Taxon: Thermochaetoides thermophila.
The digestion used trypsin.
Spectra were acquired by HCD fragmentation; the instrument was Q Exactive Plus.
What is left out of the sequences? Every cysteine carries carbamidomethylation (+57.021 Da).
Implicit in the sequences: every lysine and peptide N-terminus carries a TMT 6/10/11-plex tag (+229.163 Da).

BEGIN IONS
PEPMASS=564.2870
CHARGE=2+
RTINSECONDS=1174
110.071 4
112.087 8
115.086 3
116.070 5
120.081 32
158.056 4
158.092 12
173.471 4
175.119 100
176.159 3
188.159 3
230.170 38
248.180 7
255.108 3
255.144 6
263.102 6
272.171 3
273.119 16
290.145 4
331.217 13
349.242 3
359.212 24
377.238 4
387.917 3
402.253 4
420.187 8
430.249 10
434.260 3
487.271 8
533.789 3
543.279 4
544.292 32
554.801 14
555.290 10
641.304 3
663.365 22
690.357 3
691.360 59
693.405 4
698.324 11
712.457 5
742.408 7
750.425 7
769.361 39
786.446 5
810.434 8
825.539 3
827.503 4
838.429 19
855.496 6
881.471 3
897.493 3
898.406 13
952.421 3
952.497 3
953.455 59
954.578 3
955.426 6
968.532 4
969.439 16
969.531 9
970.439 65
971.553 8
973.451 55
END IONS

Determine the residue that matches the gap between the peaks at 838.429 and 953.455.
The interval measures 115.026 and matches aspartate (D), residue mass 115.027.

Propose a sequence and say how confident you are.
EAGGFFDR
How sure: 0.99

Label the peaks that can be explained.
- 112.087: immonium R-NH3
- 120.081: immonium F
- 158.092: y1-NH3
- 175.119: y1
- 230.170: whole tag
- 263.102: int FD
- 273.119: y2-NH3
- 290.145: y2
- 331.217: a1
- 359.212: b1
- 402.253: a2
- 420.187: y3-NH3
- 430.249: b2
- 487.271: b3
- 544.292: b4
- 641.304: y5
- 663.365: a5
- 691.360: b5
- 698.324: y6
- 769.361: y7
- 810.434: a6
- 838.429: b6
- 953.455: b7
Likely interfering peptide: IVQAALER [z=2] - b5 712.457, y7 786.446, b6 825.539, b7 954.578